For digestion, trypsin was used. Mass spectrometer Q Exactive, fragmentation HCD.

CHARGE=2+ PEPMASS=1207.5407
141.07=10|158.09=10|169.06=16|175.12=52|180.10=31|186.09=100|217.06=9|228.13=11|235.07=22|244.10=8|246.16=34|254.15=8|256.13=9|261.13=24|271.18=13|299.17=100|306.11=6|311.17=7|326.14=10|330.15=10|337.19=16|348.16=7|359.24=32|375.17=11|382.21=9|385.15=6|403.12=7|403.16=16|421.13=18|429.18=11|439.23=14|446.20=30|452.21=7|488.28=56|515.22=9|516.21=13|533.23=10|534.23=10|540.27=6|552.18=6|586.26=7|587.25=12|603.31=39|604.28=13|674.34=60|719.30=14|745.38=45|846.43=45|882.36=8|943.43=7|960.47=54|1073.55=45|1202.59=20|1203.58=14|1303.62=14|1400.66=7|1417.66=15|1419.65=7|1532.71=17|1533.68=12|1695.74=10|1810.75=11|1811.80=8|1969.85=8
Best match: ANLM(ox)SADYDNTELNTAADELAR, 0.99
Modifications: oxidation on M4
Formula: C98H156N28O41S
Calculated mass: 2413.0703 Da
Precursor mass error: -1.4 ppm
Intensity explained: 78%
Neutral mass: 2413.067 Da
Stretches of unproven order: A1-N2, A6-D7, D9-T11
Ion assignments:
141.07=10 (none)|158.09=10 (a(2))|169.06=16 (b(2)-NH3)|175.12=52 (y(1))|180.10=31 (none)|186.09=100 (b(2))|217.06=9 (int M(ox)S-H2O)|228.13=11 (int NL)|235.07=22 (int M(ox)S)|244.10=8 (none)|246.16=34 (y(2))|254.15=8 (none)|256.13=9 (none)|261.13=24 (int LM(ox))|271.18=13 (a(3))|299.17=100 (b(3))|306.11=6 (int M(ox)SA)|311.17=7 (none)|326.14=10 (none)|330.15=10 (int LM(ox)S-H2O)|337.19=16 (none)|348.16=7 (int LM(ox)S)|359.24=32 (y(3))|375.17=11 (int NLM(ox))|382.21=9 (b(4)-CH4SO)|385.15=6 (none)|403.12=7 (none)|403.16=16 (none)|421.13=18 (int M(ox)SAD)|429.18=11 (b(4)-NH3)|439.23=14 (none)|446.20=30 (b(4))|452.21=7 (none)|488.28=56 (y(4))|515.22=9 (b(5)-H2O)|516.21=13 (b(5)-NH3)|533.23=10 (b(5))|534.23=10 (none)|540.27=6 (none)|552.18=6 (none)|586.26=7 (b(6)-H2O)|587.25=12 (b(6)-NH3)|603.31=39 (y(5))|604.28=13 (none)|674.34=60 (y(6))|719.30=14 (b(7))|745.38=45 (y(7))|846.43=45 (y(8))|882.36=8 (b(8))|943.43=7 (y(9)-NH3)|960.47=54 (y(9))|1073.55=45 (y(10))|1202.59=20 (y(11))|1203.58=14 (none)|1303.62=14 (none)|1400.66=7 (y(13)-NH3)|1417.66=15 (none)|1419.65=7 (none)|1532.71=17 (y(14))|1533.68=12 (none)|1695.74=10 (none)|1810.75=11 (none)|1811.80=8 (none)|1969.85=8 (none)